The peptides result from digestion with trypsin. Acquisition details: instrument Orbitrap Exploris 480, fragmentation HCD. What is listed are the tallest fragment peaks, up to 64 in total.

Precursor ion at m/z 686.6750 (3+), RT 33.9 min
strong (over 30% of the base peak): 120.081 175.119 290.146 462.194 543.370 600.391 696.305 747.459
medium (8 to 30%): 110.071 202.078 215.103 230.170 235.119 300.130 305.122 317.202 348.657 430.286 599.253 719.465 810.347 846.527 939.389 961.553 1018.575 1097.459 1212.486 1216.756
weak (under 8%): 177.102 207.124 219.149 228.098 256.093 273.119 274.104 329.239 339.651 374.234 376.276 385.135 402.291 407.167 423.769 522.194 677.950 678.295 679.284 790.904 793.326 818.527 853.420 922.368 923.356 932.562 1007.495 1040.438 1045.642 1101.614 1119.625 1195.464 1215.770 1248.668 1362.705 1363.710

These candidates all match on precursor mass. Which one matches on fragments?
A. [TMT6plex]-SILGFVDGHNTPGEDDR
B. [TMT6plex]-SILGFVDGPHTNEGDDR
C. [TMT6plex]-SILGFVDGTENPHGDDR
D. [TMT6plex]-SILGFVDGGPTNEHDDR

[TMT6plex]-SILGFVDGTENPHGDDR, listed as C.

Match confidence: 0.99
Annotation:
m/z 110.071: immonium H
m/z 120.081: immonium F
m/z 175.119: y1+
m/z 207.124: PH-CO internal
m/z 215.103: VD internal
m/z 230.170: whole tag
m/z 235.119: PH internal
m/z 256.093: DGT-H2O internal
m/z 273.119: y2-NH3+
m/z 274.104: DGT internal
m/z 290.146: y2+
m/z 300.130: y5++
m/z 317.202: b1+
m/z 339.651: y6-H2O++
m/z 348.657: y6++
m/z 402.291: a2+
m/z 407.167: PHGD internal
m/z 430.286: b2+
m/z 462.194: y4+
m/z 522.194: PHGDD internal
m/z 543.370: b3+
m/z 599.253: y5+
m/z 600.391: b4+
m/z 678.295: y6-H2O+
m/z 679.284: y6-NH3+
m/z 696.305: y6+
m/z 719.465: a5+
m/z 747.459: b5+
m/z 793.326: y7-NH3+
m/z 810.347: y7+
m/z 846.527: b6+
m/z 922.368: y8-NH3+
m/z 939.389: y8+
m/z 961.553: b7+
m/z 1018.575: b8+
m/z 1040.438: y9+
m/z 1097.459: y10+
m/z 1101.614: b9-H2O+
m/z 1119.625: b9+
m/z 1195.464: y11-NH3+
m/z 1212.486: y11+
m/z 1248.668: b10+
m/z 1362.705: b11+
m/z 1363.710: b11+ iso1